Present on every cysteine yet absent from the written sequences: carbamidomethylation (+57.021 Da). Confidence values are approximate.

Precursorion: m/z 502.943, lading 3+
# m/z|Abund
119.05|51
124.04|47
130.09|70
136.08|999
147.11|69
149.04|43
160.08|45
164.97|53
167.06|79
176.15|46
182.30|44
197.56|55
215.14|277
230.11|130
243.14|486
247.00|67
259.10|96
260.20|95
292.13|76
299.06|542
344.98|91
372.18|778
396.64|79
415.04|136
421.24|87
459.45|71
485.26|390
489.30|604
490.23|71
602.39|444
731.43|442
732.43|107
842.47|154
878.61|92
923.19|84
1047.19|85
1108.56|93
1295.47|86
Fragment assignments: 147.11 y1 +K; 260.20 y2 +L; 489.30 y4 +TQ; 602.39 y5 +L; 731.43 y6 +E; 243.14 b2 +LQ[Deamidated]; 372.18 b3 +E; 485.26 b4 +I; 130.09 y1-17; 842.47 y7-17; 421.24 y7-18^2; 215.14 a2; 230.11 internal TQ; 259.10 internal Q[Deamidated]E; 292.13 internal YQ; 136.08 imm Y
Possible peptides:
1. LQ[Deamidated]EIYQELTQLK (confidence 99%)
Modified residues: deamidation on Q2
Formula: C68H111N15O23
Calculated mass: 1505.7977 Da
Intensity explained: 72%
Bond coverage: 8 of 11
Residues whose order the peaks leave open: L1-Q2, Y5-Q6, T9-Q10

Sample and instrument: This sample is of Homo sapiens origin. Proteins were digested with trypsin. Fragmented using HCD.